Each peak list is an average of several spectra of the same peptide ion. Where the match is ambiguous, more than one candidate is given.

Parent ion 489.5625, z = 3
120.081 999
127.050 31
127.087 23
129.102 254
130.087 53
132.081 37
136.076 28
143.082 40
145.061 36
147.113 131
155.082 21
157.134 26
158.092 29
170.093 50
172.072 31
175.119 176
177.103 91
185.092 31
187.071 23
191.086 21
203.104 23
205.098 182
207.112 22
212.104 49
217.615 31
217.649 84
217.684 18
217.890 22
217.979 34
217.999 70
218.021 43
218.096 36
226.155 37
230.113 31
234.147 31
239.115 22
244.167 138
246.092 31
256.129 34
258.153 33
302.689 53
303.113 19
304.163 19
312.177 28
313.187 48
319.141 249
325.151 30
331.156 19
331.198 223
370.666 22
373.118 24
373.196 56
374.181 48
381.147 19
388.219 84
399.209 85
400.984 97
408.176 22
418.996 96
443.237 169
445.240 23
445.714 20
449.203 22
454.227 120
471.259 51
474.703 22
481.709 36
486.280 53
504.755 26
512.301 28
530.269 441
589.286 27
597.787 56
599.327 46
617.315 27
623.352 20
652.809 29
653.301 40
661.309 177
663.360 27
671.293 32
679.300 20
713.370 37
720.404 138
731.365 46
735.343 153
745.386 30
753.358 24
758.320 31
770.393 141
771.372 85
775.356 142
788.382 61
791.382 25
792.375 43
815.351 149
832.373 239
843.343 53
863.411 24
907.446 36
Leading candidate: [Carbamyl]-TQDATHGNSLSHR [0.90]
Mods: carbamylation on the N-terminus; Chemical formula: C57H91N23O23; Intensity explained: 13%; Order not fixed by the main ion series: D3-A4
Ion assignments:
175.119 → y1
770.393 → y7
454.227 → y8²⁺
399.209 → y3
597.787 → y11²⁺
599.327 → y5
653.301 → y12-NH3²⁺
713.370 → y6
907.446 → y8
145.061 → b1
652.809 → y12-H2O²⁺
158.092 → y1-NH3
512.301 → y4
312.177 → y2
504.755 → y9²⁺
753.358 → y7-NH3
445.714 → y8-NH3²⁺

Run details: The sample was sourced from Escherichia coli. Precursor fragmentation: HCD.